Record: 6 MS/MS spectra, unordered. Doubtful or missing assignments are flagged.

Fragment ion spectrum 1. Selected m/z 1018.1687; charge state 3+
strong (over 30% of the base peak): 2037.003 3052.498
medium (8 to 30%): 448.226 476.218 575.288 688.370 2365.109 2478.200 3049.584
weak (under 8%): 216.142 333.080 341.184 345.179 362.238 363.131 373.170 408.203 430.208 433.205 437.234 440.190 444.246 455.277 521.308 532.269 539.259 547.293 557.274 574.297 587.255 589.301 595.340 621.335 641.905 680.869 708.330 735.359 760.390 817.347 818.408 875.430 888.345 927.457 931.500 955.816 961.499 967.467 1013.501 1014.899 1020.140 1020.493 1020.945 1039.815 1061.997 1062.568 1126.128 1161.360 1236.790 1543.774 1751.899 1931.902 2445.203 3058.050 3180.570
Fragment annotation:
  362.238 y(3)
  1061.997 y(18)²⁺
  2365.109 y(20)
  2478.200 y(21)
  363.131 b(4)
  476.218 b(5)
  575.288 b(6)
  688.370 b(7)
  557.274 b(6)-H2O
  547.293 a(6)
Putative peptide: MGSSLVIEISEEEVNKMESQLQNDSKK
Confidence in the match: 0.60
Measured neutral mass: 3051.484 Da

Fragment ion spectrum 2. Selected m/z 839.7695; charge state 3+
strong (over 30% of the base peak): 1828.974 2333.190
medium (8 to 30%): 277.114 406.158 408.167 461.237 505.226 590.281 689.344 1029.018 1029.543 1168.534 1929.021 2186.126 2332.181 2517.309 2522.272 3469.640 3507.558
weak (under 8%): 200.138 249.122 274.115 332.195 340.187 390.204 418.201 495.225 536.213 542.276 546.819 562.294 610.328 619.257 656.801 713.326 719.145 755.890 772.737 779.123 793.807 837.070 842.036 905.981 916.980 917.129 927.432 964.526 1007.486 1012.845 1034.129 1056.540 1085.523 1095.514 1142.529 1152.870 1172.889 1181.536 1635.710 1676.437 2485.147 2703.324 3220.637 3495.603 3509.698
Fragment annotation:
  1828.974 y(15)
  964.526 y(16)²⁺
  2186.126 y(18)
  2333.190 y(19)
  332.195 b(3)
  461.237 b(4)
  590.281 b(5)
  689.344 b(6)
  905.981 b(16)-NH3²⁺
  2517.309 precursor
  340.187 internal-PEL
  390.204 internal-LFE
  406.158 internal-FEE
  505.226 internal-FEEV
Putative peptide: ALFEEVPELLTEAEKKEWVEK
Confidence in the match: 0.90
Modified residues: none
Precursor error: -7.3 ppm
Matched intensity: 44%
Bonds covered: 5 of 20
Measured neutral mass: 2516.287 Da

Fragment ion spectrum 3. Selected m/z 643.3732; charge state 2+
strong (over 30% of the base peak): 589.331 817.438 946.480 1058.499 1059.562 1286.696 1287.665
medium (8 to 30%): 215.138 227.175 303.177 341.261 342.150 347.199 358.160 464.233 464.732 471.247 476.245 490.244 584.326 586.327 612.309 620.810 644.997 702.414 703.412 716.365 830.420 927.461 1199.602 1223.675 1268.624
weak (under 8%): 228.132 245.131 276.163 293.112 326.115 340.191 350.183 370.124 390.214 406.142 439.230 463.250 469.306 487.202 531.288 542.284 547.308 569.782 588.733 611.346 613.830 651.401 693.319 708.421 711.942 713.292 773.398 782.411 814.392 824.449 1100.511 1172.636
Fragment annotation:
  276.163 y(2)
  347.199 y(3)
  476.245 y(4)
  589.331 y(5)
  702.414 y(6)
  817.438 y(7)
  946.480 y(8)
  1059.562 y(9)
  1172.636 y(10)
  227.175 b(2)
  469.306 b(4)
  584.326 b(5)
  464.732 y(8)-H2O²⁺
  358.160 internal-IED
Putative peptide: IIIEDLLEATR
Confidence in the match: 0.99
Modified residues: none
Precursor error: +2.3 ppm
Matched intensity: 44%
Bonds covered: 9 of 10
Measured neutral mass: 1284.732 Da

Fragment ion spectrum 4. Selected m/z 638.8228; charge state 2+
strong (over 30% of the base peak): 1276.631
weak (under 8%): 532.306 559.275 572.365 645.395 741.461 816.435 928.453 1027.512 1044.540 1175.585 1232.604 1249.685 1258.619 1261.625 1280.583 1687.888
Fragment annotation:
  572.365 y(4)
  816.435 y(6)
  1044.540 y(8)
  1175.585 y(9)
  928.453 y(7)-NH3
  1027.512 y(8)-NH3
  1276.631 precursor
Putative peptide: TMVEEDLQRR
Confidence in the match: 0.90
Modified residues: none
Precursor error: +5.4 ppm
Matched intensity: 78%
Bonds covered: 4 of 9
Measured neutral mass: 1275.631 Da

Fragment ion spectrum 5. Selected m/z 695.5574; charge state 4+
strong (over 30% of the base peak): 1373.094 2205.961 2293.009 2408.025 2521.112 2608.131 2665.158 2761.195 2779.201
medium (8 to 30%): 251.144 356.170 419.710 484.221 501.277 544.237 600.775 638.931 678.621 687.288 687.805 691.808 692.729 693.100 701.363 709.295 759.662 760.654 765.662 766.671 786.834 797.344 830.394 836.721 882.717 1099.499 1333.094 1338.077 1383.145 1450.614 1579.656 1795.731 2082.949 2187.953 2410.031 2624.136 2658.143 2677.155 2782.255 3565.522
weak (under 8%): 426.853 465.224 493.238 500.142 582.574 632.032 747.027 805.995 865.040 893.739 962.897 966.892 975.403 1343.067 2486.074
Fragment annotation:
  501.277 y(5)
  251.144 y(5)²⁺
  701.363 y(7)
  830.394 y(8)
  975.403 b(18)²⁺
  966.892 b(18)-NH3²⁺
  2486.074 b(24)-H2O
  2779.201 precursor
Putative peptide: AKKPEEESESSEEGSESEEEAPAGTR
Confidence in the match: 0.60
Measured neutral mass: 2778.200 Da

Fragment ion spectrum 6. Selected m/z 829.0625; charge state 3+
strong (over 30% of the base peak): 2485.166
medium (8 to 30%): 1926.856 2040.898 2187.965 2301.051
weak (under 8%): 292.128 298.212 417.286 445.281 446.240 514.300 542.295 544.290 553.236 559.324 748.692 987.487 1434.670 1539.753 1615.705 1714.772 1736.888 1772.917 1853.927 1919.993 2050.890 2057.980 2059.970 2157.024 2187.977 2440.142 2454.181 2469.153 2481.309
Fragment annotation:
  544.290 y(4)
  1615.705 y(12)
  1714.772 y(13)
  1926.856 y(15)
  2040.898 y(16)
  2187.965 y(17)
  2301.051 y(18)
  298.212 b(3)
  445.281 b(4)
  559.324 b(5)
  542.295 b(5)-NH3
  417.286 a(4)
  2485.166 precursor
  446.240 internal-ALFN
Putative peptide: LALFNPDVC[Carbamidomethyl]WDRNNPEPWNK
Confidence in the match: 0.90
Modified residues: carbamidomethylation on C9
Precursor error: +0.5 ppm
Matched intensity: 80%
Bonds covered: 7 of 19
Measured neutral mass: 2484.166 Da

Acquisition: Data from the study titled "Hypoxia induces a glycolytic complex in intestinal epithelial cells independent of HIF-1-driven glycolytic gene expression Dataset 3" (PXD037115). Derived from Homo sapiens. Proteolytic enzyme: trypsin. Mass spectrometer: Q Exactive. Charge deconvolution was applied to those fragments whose charge was readable.